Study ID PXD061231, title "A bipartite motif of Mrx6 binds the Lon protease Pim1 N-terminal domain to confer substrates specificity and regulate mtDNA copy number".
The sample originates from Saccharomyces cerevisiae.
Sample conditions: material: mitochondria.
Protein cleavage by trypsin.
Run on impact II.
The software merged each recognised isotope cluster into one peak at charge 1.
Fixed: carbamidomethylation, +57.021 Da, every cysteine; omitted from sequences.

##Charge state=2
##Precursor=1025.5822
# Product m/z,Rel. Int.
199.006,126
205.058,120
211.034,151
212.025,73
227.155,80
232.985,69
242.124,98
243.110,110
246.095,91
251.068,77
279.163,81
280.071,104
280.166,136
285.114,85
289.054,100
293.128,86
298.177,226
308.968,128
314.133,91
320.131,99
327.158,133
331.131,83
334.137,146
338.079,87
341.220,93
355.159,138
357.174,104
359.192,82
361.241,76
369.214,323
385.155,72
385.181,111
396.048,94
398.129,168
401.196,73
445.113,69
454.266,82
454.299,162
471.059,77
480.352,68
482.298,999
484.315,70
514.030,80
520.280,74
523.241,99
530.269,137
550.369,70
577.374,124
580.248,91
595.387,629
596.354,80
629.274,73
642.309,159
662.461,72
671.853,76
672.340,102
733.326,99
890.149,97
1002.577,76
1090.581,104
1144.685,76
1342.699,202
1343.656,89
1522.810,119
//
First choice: SPLAILIPTSAQPTDVLSAR
How sure: strong
PTMs: none
Monoisotopic mass: 2049.1470 Da
Precursor error: +1.4 ppm
Matched intensity: 36%
Bonds covered: 5 of 19
Protein: Phosphatidylinositol 4,5-bisphosphate-binding protein SLM2 (SLM2, P53955)
Protein's organism: Saccharomyces cerevisiae
Annotation: 1342.699 (y13), 671.853 (y13 2+), 298.177 (b3), 369.214 (b4), 482.298 (b5), 595.387 (b6), 520.280 (y10-H2O 2+), 280.166 (b3-H2O), 577.374 (b6-H2O), 341.220 (a4), 314.133 (internal PTD)